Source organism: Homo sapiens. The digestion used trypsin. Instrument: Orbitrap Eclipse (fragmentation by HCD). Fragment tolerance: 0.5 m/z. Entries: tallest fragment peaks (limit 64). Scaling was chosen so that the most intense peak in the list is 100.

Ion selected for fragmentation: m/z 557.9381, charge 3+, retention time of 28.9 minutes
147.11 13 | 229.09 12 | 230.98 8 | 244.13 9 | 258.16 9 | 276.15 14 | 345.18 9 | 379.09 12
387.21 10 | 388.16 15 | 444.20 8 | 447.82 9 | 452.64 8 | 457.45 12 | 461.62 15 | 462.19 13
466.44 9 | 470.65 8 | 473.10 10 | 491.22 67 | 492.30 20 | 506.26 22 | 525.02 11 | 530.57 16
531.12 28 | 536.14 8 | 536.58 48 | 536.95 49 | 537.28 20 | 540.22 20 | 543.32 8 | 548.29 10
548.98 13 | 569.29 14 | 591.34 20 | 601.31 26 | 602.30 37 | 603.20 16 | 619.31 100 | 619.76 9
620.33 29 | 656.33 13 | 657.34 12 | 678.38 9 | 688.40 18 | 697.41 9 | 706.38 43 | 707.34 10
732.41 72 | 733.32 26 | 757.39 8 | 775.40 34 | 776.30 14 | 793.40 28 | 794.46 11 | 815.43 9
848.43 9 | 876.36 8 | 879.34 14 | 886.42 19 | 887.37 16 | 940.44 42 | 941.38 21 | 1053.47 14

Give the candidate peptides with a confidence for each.
ERYGISSM(+15.99)IQSQEK (confidence 0.99)

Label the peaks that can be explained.
147.11 y1 +K | 276.15 y2 +E | 491.22 y4 +SQ | 732.41 y6 +IQ | 506.26 b4 | 706.38 b6 +IS | 793.40 b7 +S | 940.44 b8 +M(+15.99) | 470.65 b8(2+) | 387.21 y3-NH3 | 688.40 b6-H2O | 775.40 b7-H2O | 388.16 b7-H2O(2+) | 678.38 a6 | 258.16 a2 or y2-H2O | 591.34 b10(2+) or a5 | 601.31 b5-H2O or y5-H2O | 602.30 b5-NH3 or y5-NH3 | 619.31 y5 or b5 | 1053.47 y9 or b9 | 492.30 y4 13C | 707.34 b6 13C | 733.32 y6 13C | 776.30 b7-H2O 13C | 794.46 b7 13C | 941.38 b8 13C

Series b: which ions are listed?
b4, b6, b7 and b8.

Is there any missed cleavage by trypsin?
Count: 1. Location: after R2.

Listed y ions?
y1, y2, y4 and y6.